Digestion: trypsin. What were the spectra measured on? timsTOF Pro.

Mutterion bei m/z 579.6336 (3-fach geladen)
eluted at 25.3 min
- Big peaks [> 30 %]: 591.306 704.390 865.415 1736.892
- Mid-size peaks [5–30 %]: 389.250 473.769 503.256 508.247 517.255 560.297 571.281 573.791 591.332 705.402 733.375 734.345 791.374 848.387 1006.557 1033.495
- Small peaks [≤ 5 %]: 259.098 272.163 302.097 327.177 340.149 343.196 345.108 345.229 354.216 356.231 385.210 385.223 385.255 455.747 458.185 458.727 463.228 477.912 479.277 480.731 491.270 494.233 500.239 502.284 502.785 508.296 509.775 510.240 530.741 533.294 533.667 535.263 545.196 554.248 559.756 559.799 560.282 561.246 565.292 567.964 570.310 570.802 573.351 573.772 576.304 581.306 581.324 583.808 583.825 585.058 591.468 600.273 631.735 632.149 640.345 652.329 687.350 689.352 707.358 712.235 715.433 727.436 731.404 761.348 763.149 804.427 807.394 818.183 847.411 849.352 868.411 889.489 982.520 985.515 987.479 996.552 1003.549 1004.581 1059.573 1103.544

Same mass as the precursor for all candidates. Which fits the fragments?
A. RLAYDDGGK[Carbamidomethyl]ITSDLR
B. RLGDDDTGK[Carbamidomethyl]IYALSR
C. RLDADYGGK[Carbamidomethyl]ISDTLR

(C)

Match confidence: 0.90
Peaks accounted for: 1736.89: prec, 591.31: y5, 704.39: y6, 571.28: b5, 517.26: b9(2+), 389.25: y3, 848.39: b8, 1033.50: b9, 508.25: b9-H2O(2+), 473.77: y8(2+), 734.35: b6, 573.79: b10(2+), 791.37: b7, 583.81: y10(2+), 565.29: b10-NH3(2+), 385.22: b3, 302.10: DAD internal, 1003.55: y9, 502.28: y9(2+), 356.23: GK[Carbamidomethyl]I internal, 554.25: b5-NH3, 463.23: YGGK[Carbamidomethyl] internal